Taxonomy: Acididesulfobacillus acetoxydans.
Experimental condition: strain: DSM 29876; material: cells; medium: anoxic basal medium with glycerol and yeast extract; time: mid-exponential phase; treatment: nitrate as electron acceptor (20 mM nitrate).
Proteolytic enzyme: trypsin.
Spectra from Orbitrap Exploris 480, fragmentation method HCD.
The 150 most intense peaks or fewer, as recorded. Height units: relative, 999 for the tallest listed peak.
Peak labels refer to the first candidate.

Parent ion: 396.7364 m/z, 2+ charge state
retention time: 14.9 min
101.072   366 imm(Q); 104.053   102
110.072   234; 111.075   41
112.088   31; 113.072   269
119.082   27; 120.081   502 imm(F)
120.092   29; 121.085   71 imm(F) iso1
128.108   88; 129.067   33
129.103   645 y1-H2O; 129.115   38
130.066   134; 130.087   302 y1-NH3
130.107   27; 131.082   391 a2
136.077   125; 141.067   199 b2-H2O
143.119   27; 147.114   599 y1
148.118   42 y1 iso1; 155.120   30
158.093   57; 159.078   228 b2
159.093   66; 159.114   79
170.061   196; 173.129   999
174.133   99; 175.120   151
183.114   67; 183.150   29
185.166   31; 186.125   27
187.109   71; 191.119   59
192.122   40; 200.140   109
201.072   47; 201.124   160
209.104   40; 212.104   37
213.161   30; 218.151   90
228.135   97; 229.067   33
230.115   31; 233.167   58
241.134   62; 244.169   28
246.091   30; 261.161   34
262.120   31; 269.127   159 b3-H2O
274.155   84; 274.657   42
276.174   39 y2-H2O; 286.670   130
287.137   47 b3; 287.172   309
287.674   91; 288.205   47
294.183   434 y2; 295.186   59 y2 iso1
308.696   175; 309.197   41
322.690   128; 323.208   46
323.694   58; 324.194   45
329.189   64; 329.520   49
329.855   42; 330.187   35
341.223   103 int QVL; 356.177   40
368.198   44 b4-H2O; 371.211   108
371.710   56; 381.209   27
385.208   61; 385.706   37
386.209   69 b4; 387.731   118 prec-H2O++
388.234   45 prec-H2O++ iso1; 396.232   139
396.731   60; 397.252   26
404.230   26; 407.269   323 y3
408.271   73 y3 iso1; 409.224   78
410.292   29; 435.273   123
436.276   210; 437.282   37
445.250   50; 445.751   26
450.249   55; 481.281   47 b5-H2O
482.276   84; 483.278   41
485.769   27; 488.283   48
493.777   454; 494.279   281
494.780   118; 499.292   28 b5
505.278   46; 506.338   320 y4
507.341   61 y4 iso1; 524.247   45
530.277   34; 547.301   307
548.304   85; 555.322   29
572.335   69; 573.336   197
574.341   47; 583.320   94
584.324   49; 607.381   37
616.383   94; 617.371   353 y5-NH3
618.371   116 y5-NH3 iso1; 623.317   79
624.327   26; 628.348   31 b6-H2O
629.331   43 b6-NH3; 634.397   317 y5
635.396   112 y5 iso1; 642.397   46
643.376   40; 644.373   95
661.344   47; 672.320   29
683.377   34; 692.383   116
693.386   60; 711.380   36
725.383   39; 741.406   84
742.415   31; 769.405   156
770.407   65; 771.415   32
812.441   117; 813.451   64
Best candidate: GTQVLFK (confident, 99%)
Modified residues: none; Precursor error: +5.2 ppm; Explained intensity: 38%; Bonds covered: 5 of 6; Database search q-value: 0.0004; Protein: 2-hydroxy-3-oxopropionate reductase (DEACI_1128, A0A8S0Y2A9); Location: 283-289; Neutral mass: 791.458 Da; Stretches of unproven order: G1-T2